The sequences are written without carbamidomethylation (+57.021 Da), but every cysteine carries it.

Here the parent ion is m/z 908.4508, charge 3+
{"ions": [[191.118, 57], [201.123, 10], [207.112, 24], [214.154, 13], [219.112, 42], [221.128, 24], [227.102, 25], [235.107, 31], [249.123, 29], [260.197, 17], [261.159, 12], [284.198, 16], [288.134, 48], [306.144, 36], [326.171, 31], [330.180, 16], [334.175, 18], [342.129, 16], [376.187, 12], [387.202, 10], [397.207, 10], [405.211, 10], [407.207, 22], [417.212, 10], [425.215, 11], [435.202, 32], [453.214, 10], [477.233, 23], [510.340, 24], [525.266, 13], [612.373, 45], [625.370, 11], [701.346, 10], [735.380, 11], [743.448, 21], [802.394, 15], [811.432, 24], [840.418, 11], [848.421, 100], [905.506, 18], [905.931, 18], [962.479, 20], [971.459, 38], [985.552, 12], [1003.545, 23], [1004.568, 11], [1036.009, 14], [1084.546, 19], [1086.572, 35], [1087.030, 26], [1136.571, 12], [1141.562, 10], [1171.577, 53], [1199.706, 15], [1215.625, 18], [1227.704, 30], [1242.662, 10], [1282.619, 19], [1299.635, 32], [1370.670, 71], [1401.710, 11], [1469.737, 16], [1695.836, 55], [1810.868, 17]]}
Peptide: AFSFVTFLDPEVAQSLCGEDHIIK
Estimated probability: 0.99
Chemical formula: C124H187N29O38S
Error: -0.3 ppm
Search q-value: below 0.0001
Measured neutral mass: 2722.331 Da
Stretches of unproven order: A1-F2, V5-T6, P10-E11, G18-E19, H21-I22, I23-K24
Assignments: 848.42 y15^2; 1370.67 y12; 191.12 a2; 1695.84 y15; 1171.58 y10; 288.13 b3-H2O; 219.11 b2; 971.46 y8; 306.14 b3; 435.20 b4-H2O; 1299.64 y11; 235.11 internal FS; 326.17 internal LDP; 249.12 internal TF; 227.10 internal PE; 811.43 y7; 221.13 internal TF-CO; 207.11 internal FS-CO; 510.34 y4; 477.23 y8-H2O^2; 962.48 y17^2; 1084.55 y9; 1282.62 y11-NH3; 334.18 internal SFV; 905.93 y16^2; 260.20 y2; 1810.87 y16; 1469.74 y13; 342.13 internal DPE; 1036.01 y18^2; 525.27 internal PEVAQ; 261.16 internal FL; 376.19 internal FLD; 425.22 a4; 625.37 y5; 735.38 y13^2; 397.21 internal PEVA; 201.12 internal VT; 453.21 b4

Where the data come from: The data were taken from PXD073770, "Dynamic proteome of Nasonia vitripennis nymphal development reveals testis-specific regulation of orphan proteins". Taxonomy: Nasonia vitripennis. Proteolysis: trypsin. The instrument was Q Exactive HF.